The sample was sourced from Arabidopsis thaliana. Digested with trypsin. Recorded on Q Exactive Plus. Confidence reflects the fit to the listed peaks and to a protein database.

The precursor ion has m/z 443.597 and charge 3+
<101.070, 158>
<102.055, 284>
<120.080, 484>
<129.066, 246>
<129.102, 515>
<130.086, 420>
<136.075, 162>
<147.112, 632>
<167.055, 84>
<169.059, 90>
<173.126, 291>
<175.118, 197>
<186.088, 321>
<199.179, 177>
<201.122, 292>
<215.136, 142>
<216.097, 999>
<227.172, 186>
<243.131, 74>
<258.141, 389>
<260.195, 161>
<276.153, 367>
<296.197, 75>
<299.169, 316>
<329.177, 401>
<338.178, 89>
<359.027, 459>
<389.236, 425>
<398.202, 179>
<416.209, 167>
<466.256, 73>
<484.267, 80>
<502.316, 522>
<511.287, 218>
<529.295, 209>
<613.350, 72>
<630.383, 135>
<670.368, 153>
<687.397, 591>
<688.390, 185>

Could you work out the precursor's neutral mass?
With 1.00728 as the proton mass, (m/z − 1.00728) × 3 = 1327.769 Da.

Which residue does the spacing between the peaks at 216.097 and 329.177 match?
The gap comes to 113.080. The residue that fits is leucine or isoleucine (L/I), residue mass 113.084.

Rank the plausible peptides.
TNILSLGQLLEK
Confidence: confident
Also possible: none found

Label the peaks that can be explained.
{"Q immonium": 101.070, "E immonium": 102.055, "y1-H2O": 129.102, "y1-NH3": 130.086, "y1": 147.112, "int(LS-CO)": 173.126, "int(GQ)": 186.088, "int(IL-CO)": 199.179, "int(LS)": 201.122, "int(LE-CO)": 215.136, "b2": 216.097, "int(IL)": 227.172, "int(LE)": 243.131, "y2-H2O": 258.141, "y2": 276.153, "int(LGQ)": 299.169, "b3": 329.177, "y3": 389.236, "y4": 502.316, "b5-H2O": 511.287, "b5": 529.295, "y5-NH3": 613.350, "y5": 630.383, "y6-NH3": 670.368, "y6": 687.397}

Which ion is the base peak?
The signal at m/z 216.097 corresponds to b2, namely the first 2 residues (TN), charge 1+.

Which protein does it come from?
Copia-type polyprotein (T20K12.230, Q9M2D1), residues 402 to 413; the same sequence is also encoded elsewhere (other genes: 7).